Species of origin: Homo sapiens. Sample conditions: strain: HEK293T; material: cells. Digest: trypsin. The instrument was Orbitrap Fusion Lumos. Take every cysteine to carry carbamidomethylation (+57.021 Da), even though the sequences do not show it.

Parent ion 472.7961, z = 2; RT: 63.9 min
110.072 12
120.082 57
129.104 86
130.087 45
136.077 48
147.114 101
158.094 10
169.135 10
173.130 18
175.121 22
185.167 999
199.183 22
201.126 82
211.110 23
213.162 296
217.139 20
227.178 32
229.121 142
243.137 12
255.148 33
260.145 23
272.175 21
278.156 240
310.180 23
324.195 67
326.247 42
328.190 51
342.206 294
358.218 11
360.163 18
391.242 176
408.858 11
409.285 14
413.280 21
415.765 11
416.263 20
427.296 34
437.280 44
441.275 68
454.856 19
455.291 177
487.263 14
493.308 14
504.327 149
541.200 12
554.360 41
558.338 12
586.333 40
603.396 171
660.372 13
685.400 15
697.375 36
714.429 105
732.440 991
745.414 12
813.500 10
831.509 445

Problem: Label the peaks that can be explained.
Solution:
* 147.11 = y1
* 278.16 = y2
* 391.24 = y3
* 504.33 = y4
* 603.40 = y5
* 732.44 = y6
* 831.51 = y7
* 416.26 = y7^2
* 213.16 = b2
* 342.21 = b3
* 441.28 = b4
* 554.36 = b5
* 129.10 = y1-18
* 130.09 = y1-17
* 260.15 = y2-18
* 714.43 = y6-18
* 813.50 = y7-18
* 324.20 = b3-18
* 185.17 = a2
* 413.28 = a4
* 199.18 = internal-LL-28
* 201.13 = internal-VE-28
* 211.11 = internal-VE-18
* 227.18 = internal-LL
* 229.12 = internal-VE
* 310.18 = internal-VEV-18
* 326.25 = internal-VLL
* 328.19 = internal-VEV
* 358.22 = internal-LLM
* 455.29 = internal-EVLL

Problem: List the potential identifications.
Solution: IVEVLLMK
Est. probability: 0.99

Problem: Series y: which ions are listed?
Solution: y1, y2, y3, y4, y5, y6 and y7.

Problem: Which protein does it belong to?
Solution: RNA-binding motif protein, X chromosome (RBMX, P38159), residues 34 to 41; it is shared, with other genes numbering 1.

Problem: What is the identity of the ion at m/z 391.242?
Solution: The ion observed at m/z 391.242 is y3. It represents the last 3 residues (LMK), charge 1+.